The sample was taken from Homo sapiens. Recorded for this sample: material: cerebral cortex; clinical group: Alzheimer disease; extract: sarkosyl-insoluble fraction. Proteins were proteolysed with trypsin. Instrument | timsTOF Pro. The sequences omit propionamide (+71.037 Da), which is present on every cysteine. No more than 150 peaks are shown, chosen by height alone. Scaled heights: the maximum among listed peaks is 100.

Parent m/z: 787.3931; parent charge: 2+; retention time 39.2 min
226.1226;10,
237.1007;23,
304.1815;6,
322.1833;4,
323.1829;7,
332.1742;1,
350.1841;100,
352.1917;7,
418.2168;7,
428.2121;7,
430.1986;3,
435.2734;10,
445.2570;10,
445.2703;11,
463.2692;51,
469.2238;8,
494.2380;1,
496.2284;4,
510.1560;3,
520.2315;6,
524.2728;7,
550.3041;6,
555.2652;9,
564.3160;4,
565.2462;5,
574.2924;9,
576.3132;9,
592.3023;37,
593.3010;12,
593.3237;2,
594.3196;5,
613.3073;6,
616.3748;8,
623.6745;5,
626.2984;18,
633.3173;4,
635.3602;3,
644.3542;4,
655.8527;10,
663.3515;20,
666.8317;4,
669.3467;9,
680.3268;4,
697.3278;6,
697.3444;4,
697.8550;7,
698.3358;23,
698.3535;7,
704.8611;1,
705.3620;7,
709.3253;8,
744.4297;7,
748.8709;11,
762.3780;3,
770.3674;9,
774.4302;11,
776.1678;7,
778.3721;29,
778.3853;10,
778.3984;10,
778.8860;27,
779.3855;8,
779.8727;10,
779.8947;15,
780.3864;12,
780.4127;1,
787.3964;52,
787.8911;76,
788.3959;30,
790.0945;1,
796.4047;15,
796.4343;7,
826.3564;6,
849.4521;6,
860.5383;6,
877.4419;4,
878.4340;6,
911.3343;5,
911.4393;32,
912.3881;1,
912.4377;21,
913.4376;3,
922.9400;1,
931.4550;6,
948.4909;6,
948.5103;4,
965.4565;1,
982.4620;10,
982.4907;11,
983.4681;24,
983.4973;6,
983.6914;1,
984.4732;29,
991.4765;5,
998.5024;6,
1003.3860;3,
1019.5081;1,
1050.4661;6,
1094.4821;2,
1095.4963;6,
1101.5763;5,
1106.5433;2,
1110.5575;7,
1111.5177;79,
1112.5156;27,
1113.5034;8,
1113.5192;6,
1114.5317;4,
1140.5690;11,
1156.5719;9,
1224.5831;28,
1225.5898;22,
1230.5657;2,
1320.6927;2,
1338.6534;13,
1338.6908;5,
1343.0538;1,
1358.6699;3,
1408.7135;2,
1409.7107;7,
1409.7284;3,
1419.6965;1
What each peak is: y4 555.27, y5 626.30, y6 697.34, y7 796.40, y8 911.44, y9 982.46, y10 1111.52, y11 1224.58, y12++ 669.35, y13 1408.71, y13++ 704.86, b2 237.10, b3 350.18, b4 463.27, b5 592.30, b6 663.35, b7 778.37, b8 877.44, b9 948.49, b10 1019.51, b11 1156.57, y6-NH3 680.33, y7-H2O 778.40, y9-NH3 965.46, y10-NH3 1094.48, b3-H2O 332.17, b4-H2O 445.26, b5-H2O 574.29, a3 322.18, a4 435.27, a5 564.32, a8 849.45, p-H2O++ 778.39, p-NH3++ 778.89, p++ 787.40, b5 isotope 593.30, p-NH3++ isotope 779.39, p++ isotope 787.89, p++ 2nd isotope 788.40, y8 isotope 912.44, y8 2nd isotope 913.44, y10 isotope 1112.52, y10 2nd isotope 1113.52, y10 3rd isotope 1114.53, y11 isotope 1225.59, y13 isotope 1409.73
Call: (fo)-HALLEADVAAHQDR
Estimated probability: 80%
Next best: something unlisted (20%)
Observed mass: 1572.772 Da